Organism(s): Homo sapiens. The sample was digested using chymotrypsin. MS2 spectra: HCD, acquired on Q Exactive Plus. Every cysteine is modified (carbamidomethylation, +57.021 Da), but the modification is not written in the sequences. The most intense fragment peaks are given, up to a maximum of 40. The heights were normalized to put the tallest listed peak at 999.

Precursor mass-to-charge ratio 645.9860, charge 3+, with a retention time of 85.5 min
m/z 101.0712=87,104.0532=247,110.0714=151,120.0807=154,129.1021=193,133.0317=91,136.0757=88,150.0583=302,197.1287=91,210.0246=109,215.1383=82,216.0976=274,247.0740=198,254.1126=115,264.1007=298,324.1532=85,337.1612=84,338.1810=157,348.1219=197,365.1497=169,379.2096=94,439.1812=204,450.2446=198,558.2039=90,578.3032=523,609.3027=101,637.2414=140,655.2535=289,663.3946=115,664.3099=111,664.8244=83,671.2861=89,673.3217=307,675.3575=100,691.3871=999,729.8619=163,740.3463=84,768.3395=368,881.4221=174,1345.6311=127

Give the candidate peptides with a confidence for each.
IQHAQIPPEDSEIITNM (prob. 99%)

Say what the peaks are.
150.0583 [y1] | 264.1007 [y2] | 365.1497 [y3] | 379.2096 [b3] | 450.2446 [b4] | 578.3032 [b5] | 691.3871 [b6] | 1345.6311 [b12] | 673.3217 [b12(2+)] | 729.8619 [b13(2+)] | 247.0740 [y2-NH3] | 348.1219 [y3-NH3] | 664.3099 [b12-H2O(2+)] | 663.3946 [a6] | 197.1287 [internal IT-H2O] | 215.1383 [internal IT] | 216.0976 [internal TN] | 324.1532 [internal PPE] | 337.1612 [internal QHA] | 439.1812 [internal PPED] | 558.2039 [internal PEDSE] | 655.2535 [internal PPEDSE] | 671.2861 [internal PEDSEI] | 101.0712 [imm Q] | 104.0532 [imm M] | 110.0714 [imm H]

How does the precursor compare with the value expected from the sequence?
theoretical_mz=645.9875; error=-2.4 ppm.

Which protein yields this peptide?
Syntaxin-binding protein 1 (STXBP1, P61764), residues 427 to 443.

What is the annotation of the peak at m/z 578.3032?
What appears at m/z 578.3032 is b5, namely the first 5 residues (IQHAQ), charge 1+.